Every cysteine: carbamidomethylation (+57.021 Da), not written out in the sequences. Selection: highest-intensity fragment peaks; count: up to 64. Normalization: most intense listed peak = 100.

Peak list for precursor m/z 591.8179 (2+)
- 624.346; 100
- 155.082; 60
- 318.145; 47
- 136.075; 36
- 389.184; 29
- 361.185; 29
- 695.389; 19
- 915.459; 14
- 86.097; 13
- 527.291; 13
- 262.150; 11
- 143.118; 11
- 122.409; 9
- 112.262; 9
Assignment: VAPGYAPPASPR
Conf.: 90%
Calculated mass: 1181.6193 Da; Mass error: +1.6 ppm; Share of listed intensity explained: 82%; Cleavages seen: 4 of 11; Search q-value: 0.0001; Neutral mass: 1181.621 Da; Residues the ladder does not order: V1-P3, G4-Y5, P8-R12
Peak annotations:
Y immonium 136.075
a2 143.118
int(PG) 155.082
int(PGY) 318.145
int(APGY) 389.184
y5 527.291
y6 624.346
y7 695.389
y9 915.459

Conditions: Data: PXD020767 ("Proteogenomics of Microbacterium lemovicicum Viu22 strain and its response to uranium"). The specimen is from Microbacterium sp. LEw-1055. Conditions of this sample: strain: Viu22. Peptides were generated by digestion with trypsin. Acquisition instrument: Q Exactive HF.